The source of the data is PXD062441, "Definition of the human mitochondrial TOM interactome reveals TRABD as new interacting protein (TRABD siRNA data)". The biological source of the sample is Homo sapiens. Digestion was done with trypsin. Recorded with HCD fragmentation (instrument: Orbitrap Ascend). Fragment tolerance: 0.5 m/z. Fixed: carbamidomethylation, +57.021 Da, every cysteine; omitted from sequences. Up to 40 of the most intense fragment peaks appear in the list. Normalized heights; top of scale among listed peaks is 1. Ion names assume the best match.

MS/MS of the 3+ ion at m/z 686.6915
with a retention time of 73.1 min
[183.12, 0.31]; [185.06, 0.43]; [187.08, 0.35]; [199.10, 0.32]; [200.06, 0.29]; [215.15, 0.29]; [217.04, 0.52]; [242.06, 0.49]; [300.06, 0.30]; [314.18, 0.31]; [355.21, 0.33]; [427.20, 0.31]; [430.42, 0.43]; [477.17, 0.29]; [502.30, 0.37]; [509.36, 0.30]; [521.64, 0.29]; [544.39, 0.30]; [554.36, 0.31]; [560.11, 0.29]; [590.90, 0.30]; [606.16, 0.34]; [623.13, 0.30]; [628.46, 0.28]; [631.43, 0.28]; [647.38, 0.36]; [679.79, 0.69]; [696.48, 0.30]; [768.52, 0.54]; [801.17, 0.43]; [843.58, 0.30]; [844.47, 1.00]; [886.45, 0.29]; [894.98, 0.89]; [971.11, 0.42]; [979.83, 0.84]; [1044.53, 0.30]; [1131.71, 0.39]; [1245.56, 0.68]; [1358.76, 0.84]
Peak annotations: 242.06 -> y2 | 355.21 -> y3 | 502.30 -> y4 | 623.13 -> y10^2+ | 631.43 -> y5 | 679.79 -> y11^2+ | 768.52 -> y6 | 801.17 -> y13^2+ | 843.58 -> b15-H2O^2+ | 844.47 -> y14^2+ | 894.98 -> y15^2+ | 979.83 -> y17^2+ | 1044.53 -> y8 | 1131.71 -> y9 | 1245.56 -> y10 | 1358.76 -> y11
Possible sequences:
#1 VGLTSEILNSFEHEFLSK[Label:13C(6)15N(2)] [almost certain]
PTMs: a heavy SILAC label on K18
Calculated mass: 2057.0561 Da
Mass error: -1.7 ppm
Share of listed intensity explained: 52%
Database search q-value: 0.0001
Protein: DNA polymerase alpha subunit B (POLA2, Q14181)
Protein positions: 55-72
Taxon: Homo sapiens
Residues the ladder does not order: G2-L3, E6-I7, F11-E12, S17-K18